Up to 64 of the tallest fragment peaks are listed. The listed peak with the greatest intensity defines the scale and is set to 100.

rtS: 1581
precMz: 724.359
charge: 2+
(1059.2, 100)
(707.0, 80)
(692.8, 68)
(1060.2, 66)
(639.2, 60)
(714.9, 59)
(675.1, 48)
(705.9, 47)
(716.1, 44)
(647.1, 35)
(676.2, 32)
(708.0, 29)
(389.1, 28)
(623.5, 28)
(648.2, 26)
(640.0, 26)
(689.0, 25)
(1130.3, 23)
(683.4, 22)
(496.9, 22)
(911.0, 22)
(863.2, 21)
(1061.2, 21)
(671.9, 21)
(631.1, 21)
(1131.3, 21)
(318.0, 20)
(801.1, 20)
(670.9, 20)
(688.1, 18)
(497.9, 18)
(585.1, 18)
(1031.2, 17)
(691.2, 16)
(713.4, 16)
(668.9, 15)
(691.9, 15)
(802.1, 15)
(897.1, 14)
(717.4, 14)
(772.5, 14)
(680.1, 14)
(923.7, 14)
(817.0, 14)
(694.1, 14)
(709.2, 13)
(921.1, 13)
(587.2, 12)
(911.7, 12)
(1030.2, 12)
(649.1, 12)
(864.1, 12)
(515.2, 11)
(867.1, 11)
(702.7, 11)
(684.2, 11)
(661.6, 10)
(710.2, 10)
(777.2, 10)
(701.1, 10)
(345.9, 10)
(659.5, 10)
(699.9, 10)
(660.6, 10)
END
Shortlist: {"AVM(ox)APVSEPTSTNK": 0.99}
Modified residues: oxidation on M3 | Calculated mass: 1446.7024 Da | Peptide ends: one end was not made by the enzyme | Order taken from the database: A1-V2, P5-V6, S7-E8, P9-K14
Labelled peaks:
647.1: y6
863.2: y8
1059.2: y10
1130.3: y11
639.2: y12^2
318.0: b3
389.1: b4
585.1: b6
801.1: b8
716.1: parent-17^2
864.1: y8 M+1
1060.2: y10 M+1
1131.3: y11 M+1

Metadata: Proteolysis: trypsin. Note that fragmentation was by CID. Fragment m/z values are accurate only to about 0.5.